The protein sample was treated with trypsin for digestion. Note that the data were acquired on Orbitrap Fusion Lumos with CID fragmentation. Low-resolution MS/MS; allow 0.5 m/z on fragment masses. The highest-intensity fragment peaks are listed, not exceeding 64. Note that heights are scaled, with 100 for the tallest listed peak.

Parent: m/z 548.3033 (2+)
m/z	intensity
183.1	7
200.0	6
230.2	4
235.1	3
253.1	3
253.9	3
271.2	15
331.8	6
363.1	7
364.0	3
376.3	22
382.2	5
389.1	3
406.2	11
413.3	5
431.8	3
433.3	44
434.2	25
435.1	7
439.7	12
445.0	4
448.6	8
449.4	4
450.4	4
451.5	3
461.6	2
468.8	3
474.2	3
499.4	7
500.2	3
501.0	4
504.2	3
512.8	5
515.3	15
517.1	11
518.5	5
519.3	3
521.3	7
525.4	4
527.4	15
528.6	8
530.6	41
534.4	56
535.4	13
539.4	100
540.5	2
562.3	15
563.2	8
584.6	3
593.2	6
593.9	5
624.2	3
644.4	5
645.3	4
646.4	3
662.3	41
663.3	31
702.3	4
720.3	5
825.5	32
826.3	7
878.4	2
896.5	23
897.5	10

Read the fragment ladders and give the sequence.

A precursor at m/z 548.3033 with charge 2+ means a neutral mass of 1094.592 Da.

Stepping through the y ions from the C-terminus, beginning from water plus a proton (19.018):
y1 376.3: +357.3 = K(+229.16)
y2 433.3: +57.0 = G
y3 534.4: +101.1 = T
y4 662.3: +127.9 = Q
y5 825.5: +163.2 = Y
y6 896.5: +71.0 = A
Whole peptide (MH+) minus the last y ion: 199.1 = a gap that may be A + Q (this step gives no order)

The b ladder begins at 1.007 (a proton) and is read from the N-terminus:
b2 200.0: +199.0 = a gap that may be A + Q (this step gives no order)
b3 271.2: +71.2 = A
b5 562.3: +291.1 = a gap that may be C(+57.02) + M, or Q + Y (this step gives no order)
b7 720.3: +158.0 = a gap that may be A + S, or G + T (this step gives no order)
Step from the final b ion to the whole peptide (MH+ - H2O): 357.3 = K(+229.16)

Result: {199.0}AYQTGK[+229.1629], incomplete where a mass is shown.

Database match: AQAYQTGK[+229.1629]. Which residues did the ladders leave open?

AQ accounts for the 199.0 gap (calc. 199.096).
Its calculated mass is 1094.592 Da, and the precursor gives 1094.592.

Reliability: very strong, 99%
Identified fragments: 376.3 y1 +K[+229.1629], 433.3 y2 +G, 534.4 y3 +T, 662.3 y4 +Q, 331.8 y4^2, 825.5 y5 +Y, 413.3 y5^2, 896.5 y6 +A, 512.8 y7^2 +Q, 200.0 b2 +AQ, 271.2 b3 +A, 562.3 b5 +YQ, 720.3 b7 +TG, 644.4 y4-H2O, 439.7 y6-H2O^2, 183.1 b2-NH3, 253.1 b3-H2O, 702.3 b7-H2O, 406.2 a4, 539.4 p-H2O^2, 535.4 y3+i, 826.3 y5+i, 897.5 y6+i